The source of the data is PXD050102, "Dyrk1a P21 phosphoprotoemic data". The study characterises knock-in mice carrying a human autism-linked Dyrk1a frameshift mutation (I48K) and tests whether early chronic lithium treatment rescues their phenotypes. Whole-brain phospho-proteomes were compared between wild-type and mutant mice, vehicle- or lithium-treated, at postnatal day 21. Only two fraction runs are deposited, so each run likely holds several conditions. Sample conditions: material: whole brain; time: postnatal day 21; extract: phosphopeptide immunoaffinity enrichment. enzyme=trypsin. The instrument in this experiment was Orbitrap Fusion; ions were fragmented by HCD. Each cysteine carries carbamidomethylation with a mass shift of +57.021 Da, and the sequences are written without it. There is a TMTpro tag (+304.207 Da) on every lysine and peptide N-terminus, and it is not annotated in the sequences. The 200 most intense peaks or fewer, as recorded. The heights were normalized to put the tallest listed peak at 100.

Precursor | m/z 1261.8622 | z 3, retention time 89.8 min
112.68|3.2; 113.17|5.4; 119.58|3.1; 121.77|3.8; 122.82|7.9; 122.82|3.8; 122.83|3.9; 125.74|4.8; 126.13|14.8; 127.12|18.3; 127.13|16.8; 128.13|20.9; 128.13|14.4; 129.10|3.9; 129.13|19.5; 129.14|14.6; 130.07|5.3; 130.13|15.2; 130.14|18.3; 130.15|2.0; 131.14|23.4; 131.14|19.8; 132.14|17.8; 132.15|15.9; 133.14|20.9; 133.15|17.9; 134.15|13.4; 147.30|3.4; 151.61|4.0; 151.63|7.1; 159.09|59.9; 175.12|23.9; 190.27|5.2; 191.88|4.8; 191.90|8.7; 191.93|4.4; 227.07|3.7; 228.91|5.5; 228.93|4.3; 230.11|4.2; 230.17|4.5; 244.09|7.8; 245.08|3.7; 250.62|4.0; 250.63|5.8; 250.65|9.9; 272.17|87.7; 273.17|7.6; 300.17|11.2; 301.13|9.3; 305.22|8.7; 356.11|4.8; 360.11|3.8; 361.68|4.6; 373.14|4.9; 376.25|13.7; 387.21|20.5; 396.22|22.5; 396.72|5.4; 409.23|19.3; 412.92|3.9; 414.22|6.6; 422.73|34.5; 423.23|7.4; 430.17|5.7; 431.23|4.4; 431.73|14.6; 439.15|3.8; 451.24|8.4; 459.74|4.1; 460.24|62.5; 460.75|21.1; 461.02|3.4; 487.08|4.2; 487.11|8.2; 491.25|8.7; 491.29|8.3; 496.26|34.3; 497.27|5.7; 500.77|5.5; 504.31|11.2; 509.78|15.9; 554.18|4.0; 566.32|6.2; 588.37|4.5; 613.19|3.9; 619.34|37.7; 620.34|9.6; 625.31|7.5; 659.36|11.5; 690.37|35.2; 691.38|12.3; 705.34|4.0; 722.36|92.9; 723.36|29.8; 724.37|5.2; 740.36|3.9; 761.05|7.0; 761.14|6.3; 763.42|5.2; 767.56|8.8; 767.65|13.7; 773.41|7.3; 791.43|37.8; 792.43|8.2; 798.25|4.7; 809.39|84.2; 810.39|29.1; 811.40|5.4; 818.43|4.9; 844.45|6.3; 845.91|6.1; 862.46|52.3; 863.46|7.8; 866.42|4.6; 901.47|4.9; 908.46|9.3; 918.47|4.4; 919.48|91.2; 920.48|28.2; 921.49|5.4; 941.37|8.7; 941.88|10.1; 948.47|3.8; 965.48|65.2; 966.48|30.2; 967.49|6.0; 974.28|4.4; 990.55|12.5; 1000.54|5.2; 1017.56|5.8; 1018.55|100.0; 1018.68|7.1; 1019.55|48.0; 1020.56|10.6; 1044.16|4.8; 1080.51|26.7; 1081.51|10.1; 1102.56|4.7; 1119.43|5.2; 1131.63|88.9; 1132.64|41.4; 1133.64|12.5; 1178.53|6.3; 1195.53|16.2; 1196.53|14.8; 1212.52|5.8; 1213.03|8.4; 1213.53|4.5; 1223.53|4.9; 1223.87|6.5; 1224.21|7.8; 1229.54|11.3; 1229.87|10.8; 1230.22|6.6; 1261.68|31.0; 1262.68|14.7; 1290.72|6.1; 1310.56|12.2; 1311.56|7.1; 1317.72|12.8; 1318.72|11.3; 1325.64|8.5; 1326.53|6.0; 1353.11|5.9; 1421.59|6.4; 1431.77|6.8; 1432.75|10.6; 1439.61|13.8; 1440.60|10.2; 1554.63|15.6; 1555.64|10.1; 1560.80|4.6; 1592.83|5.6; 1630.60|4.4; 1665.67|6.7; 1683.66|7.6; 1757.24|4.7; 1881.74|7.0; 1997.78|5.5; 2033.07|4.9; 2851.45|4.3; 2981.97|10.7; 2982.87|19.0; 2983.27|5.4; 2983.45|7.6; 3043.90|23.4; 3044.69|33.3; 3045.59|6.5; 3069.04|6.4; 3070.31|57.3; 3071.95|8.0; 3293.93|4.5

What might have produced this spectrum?
* AQDATAGVLWNEEDT[+79.9663]DEDEDDDGVSPESHPR (confidence 0.99)

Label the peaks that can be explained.
126.13 tag reporter, 127.12 tag reporter, 127.13 tag reporter, 128.13 tag reporter, 128.13 tag reporter, 129.13 tag reporter, 129.14 tag reporter, 130.13 tag reporter, 130.14 tag reporter, 130.15 tag reporter, 131.14 tag reporter, 131.14 tag reporter, 132.14 tag reporter, 132.15 tag reporter, 133.14 tag reporter, 133.15 tag reporter, 134.15 tag reporter, 159.09 imm W, 175.12 y(1), 227.07 int ED-18, 230.11 int TAG, 244.09 int QD, 245.08 int ED, 272.17 y(2), 273.17 y(2) isotope, 300.17 int LW, 301.13 int WN, 305.22 intact tag, 360.11 int DED, 361.68 y(6)^2+, 373.14 int NEE, 376.25 b(1), 409.23 y(3), 414.22 int LWN, 430.17 int WNE, 496.26 y(4), 497.27 y(4) isotope, 504.31 b(2), 619.34 b(3), 620.34 b(3) isotope, 625.31 y(5), 690.37 b(4), 691.38 b(4) isotope, 722.36 y(6), 723.36 y(6) isotope, 724.37 y(6) 2nd isotope, 763.42 a(5), 773.41 b(5)-18, 791.43 b(5), 792.43 b(5) isotope, 809.39 y(7), 810.39 y(7) isotope, 811.40 y(7) 2nd isotope, 844.45 b(6)-18, 862.46 b(6), 863.46 b(6) isotope, 901.47 b(7)-18, 908.46 y(8), 919.48 b(7), 920.48 b(7) isotope, 921.49 b(7) 2nd isotope, 941.37 y(17)-98^2+, 941.88 y(17)-98^2+ isotope, 965.48 y(9), 966.48 y(9) isotope, 967.49 y(9) 2nd isotope, 990.55 a(8), 1000.54 b(8)-18, 1018.55 b(8), 1019.55 b(8) isotope, 1020.56 b(8) 2nd isotope, 1080.51 y(10), 1081.51 y(10) isotope, 1131.63 b(9), 1132.64 b(9) isotope, 1133.64 b(9) 2nd isotope, 1195.53 y(11), 1196.53 y(11) isotope, 1310.56 y(12), 1311.56 y(12) isotope, 1317.72 b(10), 1318.72 b(10) isotope, 1421.59 y(13)-18, 1431.77 b(11), 1439.61 y(13), 1440.60 y(13) isotope, 1554.63 y(14), 1555.64 y(14) isotope, 1560.80 b(12), 1665.67 y(15)-18, 1683.66 y(15), 1881.74 y(17)-98